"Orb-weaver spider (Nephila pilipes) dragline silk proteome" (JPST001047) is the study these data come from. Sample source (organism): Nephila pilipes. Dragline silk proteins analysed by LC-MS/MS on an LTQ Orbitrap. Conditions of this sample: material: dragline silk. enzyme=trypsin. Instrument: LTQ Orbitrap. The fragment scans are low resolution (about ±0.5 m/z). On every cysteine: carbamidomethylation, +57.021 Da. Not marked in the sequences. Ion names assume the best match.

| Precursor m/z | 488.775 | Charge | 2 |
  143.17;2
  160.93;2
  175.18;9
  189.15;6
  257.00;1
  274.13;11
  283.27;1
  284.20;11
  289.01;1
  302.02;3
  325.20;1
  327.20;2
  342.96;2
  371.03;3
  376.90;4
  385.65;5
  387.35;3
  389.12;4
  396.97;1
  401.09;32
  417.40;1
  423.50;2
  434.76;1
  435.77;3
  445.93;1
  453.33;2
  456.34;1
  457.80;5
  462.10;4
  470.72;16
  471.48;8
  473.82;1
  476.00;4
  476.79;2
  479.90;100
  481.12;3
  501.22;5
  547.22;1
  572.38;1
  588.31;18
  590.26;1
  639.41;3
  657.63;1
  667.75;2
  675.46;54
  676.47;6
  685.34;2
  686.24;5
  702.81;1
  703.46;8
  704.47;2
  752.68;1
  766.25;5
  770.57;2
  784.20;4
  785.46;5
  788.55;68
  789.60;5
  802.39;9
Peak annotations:
* 175.18 = y_1 +R
* 387.35 = y_3 +LV
* 501.22 = y_4 +N
* 588.31 = y_5 +S
* 675.46 = y_6 +S
* 788.55 = y_7 +L
* 189.15 = b_2 +ST
* 302.02 = b_3 +L
* 389.12 = b_4 +S
* 703.46 = b_7 +SNL
* 802.39 = b_8 +V
* 284.20 = b_3-H2O
* 685.34 = b_7-H2O
* 686.24 = b_7-NH3
* 785.46 = b_8-NH3
* 274.13 = y_2 or a_3
* 479.90 = precursor-H2O++
* 676.47 = y_6 M+1
* 704.47 = b_7 M+1
* 789.60 = y_7 M+1
Possible identities:
1. STLSSNLVR, probability 99%
Formula: C40H73N13O15; Theoretical neutral mass: 975.5349 Da; Matched intensity: 71%; From protein: Aciniform spidroin 1A variant 1 (AcSp1A1, A0A8X6QUC5); Measured neutral mass: 975.535 Da; Order not fixed by the main ion series: S1-T2